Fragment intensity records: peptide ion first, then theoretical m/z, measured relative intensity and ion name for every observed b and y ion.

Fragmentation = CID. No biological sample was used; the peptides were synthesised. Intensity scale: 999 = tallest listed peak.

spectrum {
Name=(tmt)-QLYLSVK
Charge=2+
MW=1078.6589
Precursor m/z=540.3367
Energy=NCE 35
#Mass|relative abundance|Ion
834.492|999|b5+
634.376|629|b3+
747.460|609|b4+
933.561|450|b6+
471.313|290|b2+
333.213|280|y3+
246.181|160|y2+
446.297|130|y4+
722.445|130|y6+
358.229|110|b1+
609.361|60|y5+
305.184|10|y5++
}

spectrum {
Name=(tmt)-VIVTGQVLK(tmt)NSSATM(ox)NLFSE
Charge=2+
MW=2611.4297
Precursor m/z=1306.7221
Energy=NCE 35
#Mass|relative abundance|Ion
1189.680|999|b18++
1233.196|569|b19++
1396.929|410|b9+
1116.145|390|b17++
926.587|240|b7+
1059.603|230|b16++
1756.073|230|b13+
1102.472|220|y10+
1510.972|210|b10+
1039.671|190|b8+
1686.857|180|y13+
929.064|170|b14++
1573.773|150|y12+
1598.004|150|b11+
827.519|140|b6+
541.391|130|b3+
1002.582|130|b15++
1685.036|130|b12+
442.323|110|b2+
642.439|110|b4+
699.460|100|b5+
878.540|100|b13++
1857.121|100|b14+
1216.515|90|y11+
756.323|80|y6+
1971.005|70|y16+
799.506|60|b11++
1785.925|60|y14+
843.022|40|b12++
857.371|40|y7+
1015.440|40|y9+
843.932|30|y13++
928.408|30|y8+
1142.606|30|y19++
1086.064|20|y18++
1913.984|20|y15+
609.288|10|y5+
755.990|10|b10++
957.496|10|y15++
1036.530|10|y17++
}

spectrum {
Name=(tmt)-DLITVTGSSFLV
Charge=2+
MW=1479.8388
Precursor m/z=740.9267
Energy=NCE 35
#Mass|relative abundance|Ion
771.481|999|b5+
710.372|850|y7+
571.365|400|b3+
910.488|400|y9+
1103.615|400|b9+
1250.683|400|b10+
872.529|300|b6+
609.324|200|y6+
1016.583|200|b8+
378.239|150|y3+
465.271|150|y4+
231.170|100|y2+
345.197|100|b1+
552.303|100|y5+
458.281|50|b2+
672.413|50|b4+
}

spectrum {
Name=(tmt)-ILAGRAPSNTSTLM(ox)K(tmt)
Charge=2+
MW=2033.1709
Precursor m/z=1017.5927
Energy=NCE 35
#Mass|relative abundance|Ion
995.620|999|b8+
376.276|447|y1+
740.498|394|b5+
811.535|342|b6+
908.588|342|b7+
1511.874|315|b13+
1223.650|289|y9+
1294.687|237|y10+
925.523|184|y6+
1658.910|184|b14+
636.395|158|y3+
1297.743|158|b11+
527.375|131|b3+
829.958|131|b14++
343.254|105|b1+
456.338|105|b2+
523.311|105|y2+
584.397|105|b4+
699.899|105|b12++
725.898|105|y11++
789.927|105|y13++
824.475|105|y5+
1109.663|105|b9+
1398.790|105|b12+
1507.810|105|y12+
1578.847|105|y13+
737.443|79|y4+
846.469|79|y14++
1039.566|79|y7+
1210.711|79|b10+
1691.931|79|y14+
520.286|53|y7++
756.441|53|b13++
1126.598|53|y8+
498.314|26|b8++
}

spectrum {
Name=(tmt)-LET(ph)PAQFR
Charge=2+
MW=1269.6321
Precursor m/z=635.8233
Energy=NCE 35
#Mass|relative abundance|Ion
618.336|999|y5+
472.297|60|b2+
322.187|50|y2+
949.459|50|b6+
450.246|40|y3+
653.311|30|b3+
821.401|30|b5+
343.254|20|b1+
1096.528|20|b7+
521.283|10|y4+
799.350|10|y6+
}

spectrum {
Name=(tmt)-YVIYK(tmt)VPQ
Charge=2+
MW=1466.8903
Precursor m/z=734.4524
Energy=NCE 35
#Mass|relative abundance|Ion
612.891|999|b6++
563.357|370|b5++
1224.776|90|b6+
492.302|80|b2+
605.386|80|b3+
393.234|70|b1+
863.519|70|y5+
976.603|70|y6+
1075.671|60|y7+
244.129|40|y2+
700.456|40|y4+
1125.707|40|b5+
768.449|30|b4+
661.418|20|b7++
343.198|10|y3+
}

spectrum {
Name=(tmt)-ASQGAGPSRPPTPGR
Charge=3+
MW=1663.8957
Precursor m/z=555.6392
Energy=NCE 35
#Mass|relative abundance|Ion
521.286|999|b9++
624.346|709|y6+
701.378|320|b6+
745.899|320|b14++
644.357|250|b5+
546.799|240|y11++
668.862|240|b12++
312.677|150|y6++
573.319|150|b4+
390.727|140|y7++
511.281|130|y10++
682.855|120|y14++
329.193|100|y3+
885.463|100|b8+
527.294|90|y5+
516.298|80|b3+
175.119|60|y1+
301.207|60|b1+
575.310|60|y12++
639.339|50|y13++
388.239|40|b2+
434.243|30|y8++
482.770|30|y9++
780.448|30|y7+
867.480|30|y8+
430.241|20|y4+
569.812|10|b10++
618.338|10|b11++
}

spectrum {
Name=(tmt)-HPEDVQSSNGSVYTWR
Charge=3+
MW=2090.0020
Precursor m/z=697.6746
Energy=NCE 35
#Mass|relative abundance|Ion
625.309|999|y4+
724.378|819|y5+
468.243|789|b6++
807.420|569|b5+
868.431|549|y7+
511.759|539|b7++
612.296|470|b9++
640.807|420|b10++
815.389|400|b13++
354.679|370|b4++
462.246|350|y3+
684.323|350|b11++
404.214|330|b5++
733.857|290|b12++
1156.538|290|y10+
935.478|280|b6+
982.474|280|y8+
811.410|270|y6+
865.913|250|b14++
1069.506|230|y9+
367.229|200|b1+
642.802|180|y11++
708.351|180|b4+
361.198|170|y2+
862.897|140|y15++
593.324|120|b3+
555.275|100|b8++
578.773|100|y10++
958.952|100|b15++
1022.510|70|b7+
297.166|40|b3++
1284.597|40|y11+
814.371|30|y14++
434.719|20|y7++
464.282|20|b2+
491.741|20|y8++
535.257|20|y9++
1109.542|20|b8+
1223.585|20|b9+
362.692|10|y5++
749.850|10|y13++
}

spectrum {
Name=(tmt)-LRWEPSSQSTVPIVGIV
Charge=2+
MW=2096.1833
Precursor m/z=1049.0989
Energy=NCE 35
#Mass|relative abundance|Ion
934.017|999|b15++
1500.801|849|b11+
990.559|719|b16++
905.507|709|b14++
750.904|659|b11++
855.972|629|b13++
814.477|240|b4+
701.370|220|b10++
597.397|210|y6+
799.430|180|b12++
1283.721|70|y13+
1401.732|70|b10+
1213.653|60|b8+
1710.938|50|b13+
499.355|30|b2+
650.846|30|b9++
685.435|30|b3+
998.562|30|b6+
1300.685|30|b9+
696.465|20|y7+
797.513|20|y8+
911.530|20|b5+
1867.027|20|b15+
387.260|10|y4+
607.330|10|b8++
1810.006|10|b14+
}

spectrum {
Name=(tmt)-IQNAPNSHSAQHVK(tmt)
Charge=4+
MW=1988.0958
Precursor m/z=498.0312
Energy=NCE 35
#Mass|relative abundance|Ion
667.362|999|y10++
471.313|549|b2+
445.244|509|y10+++
585.356|350|b3+
376.276|340|y1+
689.357|320|b11++
656.393|250|b4+
475.344|240|y2+
505.594|140|b12+++
538.616|140|b13+++
618.836|120|y9++
449.769|100|y6++
468.923|100|y11+++
757.887|100|b12++
518.298|90|y7++
561.815|80|y8++
374.879|60|y8+++
306.705|50|y3++
343.254|50|b1+
612.403|50|y3+
625.328|40|b10++
345.868|30|y7+++
589.809|30|b9++
406.253|20|y5++
412.893|20|y9+++
546.293|20|b8++
759.902|20|y12++
247.492|10|y4+++
}

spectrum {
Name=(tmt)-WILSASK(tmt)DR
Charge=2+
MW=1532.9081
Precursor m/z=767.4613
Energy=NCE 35
#Mass|relative abundance|Ion
1359.804|999|b8+
680.405|889|b8++
416.250|500|b1+
1005.589|470|y7+
1118.673|450|y8+
529.334|390|b2+
892.505|360|y6+
734.436|330|y4+
642.418|310|b3+
729.450|140|b4+
805.473|120|y5+
647.404|70|y3+
800.487|70|b5+
622.892|60|b7++
887.519|60|b6+
1244.777|30|b7+
290.146|20|y2+
446.756|20|y6++
503.298|20|y7++
559.840|20|y8++
}

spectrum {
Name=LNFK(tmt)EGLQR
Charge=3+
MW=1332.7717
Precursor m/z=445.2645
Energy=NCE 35
#Mass|relative abundance|Ion
553.830|999|y7++
480.295|390|y6++
473.283|360|y4+
602.326|330|y5+
431.255|280|b5++
366.734|250|b4++
610.851|220|y8++
228.134|170|b2+
175.119|110|y1+
375.203|110|b3+
416.262|100|y3+
303.178|70|y2+
580.337|50|b8++
516.308|40|b7++
459.766|30|b6++
732.461|10|b4+
}